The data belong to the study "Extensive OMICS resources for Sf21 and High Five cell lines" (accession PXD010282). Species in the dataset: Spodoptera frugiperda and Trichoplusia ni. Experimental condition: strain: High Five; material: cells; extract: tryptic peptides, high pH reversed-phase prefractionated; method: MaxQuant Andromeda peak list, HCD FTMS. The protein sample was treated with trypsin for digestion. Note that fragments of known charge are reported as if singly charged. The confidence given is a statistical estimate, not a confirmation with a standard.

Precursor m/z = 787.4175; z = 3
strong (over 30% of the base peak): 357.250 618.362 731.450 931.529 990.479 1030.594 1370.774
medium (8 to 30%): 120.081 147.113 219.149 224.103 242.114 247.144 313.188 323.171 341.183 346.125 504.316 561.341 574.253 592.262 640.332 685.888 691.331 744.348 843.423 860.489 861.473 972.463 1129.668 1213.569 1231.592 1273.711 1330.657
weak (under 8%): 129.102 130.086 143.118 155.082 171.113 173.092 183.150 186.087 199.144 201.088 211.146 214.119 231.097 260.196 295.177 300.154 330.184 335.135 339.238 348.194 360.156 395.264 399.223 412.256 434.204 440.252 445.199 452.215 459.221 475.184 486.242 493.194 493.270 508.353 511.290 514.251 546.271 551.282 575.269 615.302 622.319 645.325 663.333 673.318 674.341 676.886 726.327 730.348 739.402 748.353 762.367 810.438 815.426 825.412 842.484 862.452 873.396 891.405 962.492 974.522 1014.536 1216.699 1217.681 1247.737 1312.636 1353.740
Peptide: VFTEDVGLEPGSVVAELGGFPLK
Estimated confidence: 0.99
Modified residues: none; Molecular formula: C109H170N24O34; Mass error: -0.2 ppm; Explained intensity: 82%; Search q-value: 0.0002; Residues the ladder does not order: V1-F2, E4-D5, L8-E9
Labelled peaks: 120.081 = Imm-F, 129.102 = y1-H2O, 130.086 = y1-NH3, 143.118 = GL-CO internal, 147.113 = y1, 155.082 = PG internal, 171.113 = GL internal, 173.092 = AE-CO internal, 183.150 = PL-CO internal, 199.144 = VV internal, 201.088 = AE internal, 211.146 = PL internal, 219.149 = a2, 224.103 = PGS-H2O internal, 231.097 = TE internal, 242.114 = PGS internal, 247.144 = b2, 260.196 = y2, 300.154 = GLE internal, 330.184 = b3-H2O, 339.238 = y3-H2O, 341.183 = PGSV internal, 346.125 = TED internal, 348.194 = b3, 357.250 = y3, 399.223 = VGLE internal, 440.252 = PGSVV internal, 459.221 = b4-H2O, 493.194 = FTED internal, 504.316 = y4, 511.290 = PGSVVA internal, 561.341 = y5, 574.253 = b5-H2O, 592.262 = b5, 618.362 = y6, 663.333 = a6, 673.318 = b6-H2O, 676.886 = y14-H2O^2, 685.888 = y14^2, 691.331 = b6, 730.348 = b7-H2O, 731.450 = y7, 748.353 = b7, 842.484 = y8-H2O, 843.423 = b8-H2O, 860.489 = y8, 931.529 = y9, 972.463 = b9-H2O, 990.479 = b9, 1030.594 = y10, 1129.668 = y11, 1213.569 = b12-H2O, 1216.699 = y12, 1231.592 = b12, 1273.711 = y13, 1312.636 = b13-H2O, 1330.657 = b13, 1353.740 = y14-NH3, 1370.774 = y14